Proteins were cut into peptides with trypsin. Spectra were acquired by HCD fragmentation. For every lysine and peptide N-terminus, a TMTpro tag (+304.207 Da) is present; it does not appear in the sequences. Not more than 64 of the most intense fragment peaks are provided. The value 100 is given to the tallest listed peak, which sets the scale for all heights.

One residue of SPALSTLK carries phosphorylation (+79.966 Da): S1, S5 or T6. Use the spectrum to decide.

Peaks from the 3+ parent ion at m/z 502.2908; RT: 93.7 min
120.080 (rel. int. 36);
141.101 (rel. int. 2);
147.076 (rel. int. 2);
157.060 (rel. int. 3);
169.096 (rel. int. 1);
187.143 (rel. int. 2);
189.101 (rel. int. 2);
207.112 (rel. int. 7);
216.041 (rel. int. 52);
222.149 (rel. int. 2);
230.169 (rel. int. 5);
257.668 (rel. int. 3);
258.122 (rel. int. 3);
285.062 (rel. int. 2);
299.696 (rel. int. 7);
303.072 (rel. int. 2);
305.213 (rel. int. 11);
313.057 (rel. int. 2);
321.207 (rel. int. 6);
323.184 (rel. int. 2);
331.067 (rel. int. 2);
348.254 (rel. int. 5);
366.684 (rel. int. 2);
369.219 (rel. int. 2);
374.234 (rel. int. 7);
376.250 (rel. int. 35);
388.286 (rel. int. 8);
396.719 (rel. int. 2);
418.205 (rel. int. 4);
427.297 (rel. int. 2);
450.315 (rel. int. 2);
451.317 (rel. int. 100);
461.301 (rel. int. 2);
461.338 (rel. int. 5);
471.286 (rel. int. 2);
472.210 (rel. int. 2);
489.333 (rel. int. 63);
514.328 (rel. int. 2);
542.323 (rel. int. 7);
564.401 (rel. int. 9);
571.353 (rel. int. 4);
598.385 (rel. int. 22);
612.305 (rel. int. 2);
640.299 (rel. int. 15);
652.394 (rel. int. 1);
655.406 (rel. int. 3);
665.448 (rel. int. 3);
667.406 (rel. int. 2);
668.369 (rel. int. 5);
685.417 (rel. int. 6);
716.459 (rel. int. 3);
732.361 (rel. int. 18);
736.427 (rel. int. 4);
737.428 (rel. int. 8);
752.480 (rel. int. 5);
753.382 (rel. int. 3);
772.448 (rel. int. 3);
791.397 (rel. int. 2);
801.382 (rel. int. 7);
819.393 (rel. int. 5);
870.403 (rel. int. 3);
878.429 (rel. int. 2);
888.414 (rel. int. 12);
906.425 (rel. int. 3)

The ion evidence from b3 at 640.299, y4 at 752.480 and b4 at 753.382 matches a modified S1 and not a modification on S5. The evidence from b3 at 640.299, y3 at 665.448 and y4 at 752.480 fits S1 and not T6. Site: S1. Peptide: S[Phospho]PALSTLK.

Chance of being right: 99%
Marked peaks: {"305.21": "whole tag", "451.32": "y1", "471.29": "b2-H3PO4", "472.21": "b1", "542.32": "b3-H3PO4", "564.40": "y2", "612.31": "a3", "640.30": "b3", "655.41": "b4-H3PO4", "665.45": "y3", "752.48": "y4", "753.38": "b4"}